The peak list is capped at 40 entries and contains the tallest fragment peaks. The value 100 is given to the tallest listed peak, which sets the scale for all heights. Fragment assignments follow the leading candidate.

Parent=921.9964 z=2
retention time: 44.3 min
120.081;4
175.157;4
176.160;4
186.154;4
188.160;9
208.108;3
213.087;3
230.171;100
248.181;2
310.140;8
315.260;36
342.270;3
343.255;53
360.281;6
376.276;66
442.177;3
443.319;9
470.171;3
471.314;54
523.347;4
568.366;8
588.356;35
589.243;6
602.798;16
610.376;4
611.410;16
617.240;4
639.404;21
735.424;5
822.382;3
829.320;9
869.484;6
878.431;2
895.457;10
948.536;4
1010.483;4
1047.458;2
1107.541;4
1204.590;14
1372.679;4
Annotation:
mz,ion
120.081,imm F
213.087,internal PD
230.171,tag ion
310.140,internal PPD
315.260,a1
343.255,b1
376.276,y1
443.319,a2
470.171,internal PPDC[+57.0215]
471.314,b2
568.366,b3
588.356,y3
602.798,y8 2+
611.410,a4
617.240,internal PPDC[+57.0215]F
639.404,b4
735.424,y4
878.431,y5-NH3
895.457,y5
948.536,b7
1010.483,y6
1107.541,y7
1204.590,y8
1372.679,y10
Proposed peptide: [+229.1629]-IQPAPPDC[+57.0215]FPDK[+229.1629], probability 0.99
Calculated mass: 1841.9752 Da
Matched intensity: 87%
Cleavages seen: 10 of 11
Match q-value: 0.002
Protein: Filamin-C (Flnc, Q8VHX6)
Specificity: one end was not made by the enzyme
Residues the ladder does not order: P10-D11

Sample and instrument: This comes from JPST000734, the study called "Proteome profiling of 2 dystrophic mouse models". Material from Mus musculus was analysed. Sample conditions: strain: C57BL/6 background; material: tibialis anterior muscle; health: mixed: healthy and Duchenne muscular dystrophy models; multiplexed genotypes: wild type, mdx, mdx52 (3 mice each); fraction: IEF fraction 32. Proteins were digested with trypsin. These are HCD spectra acquired on Q Exactive.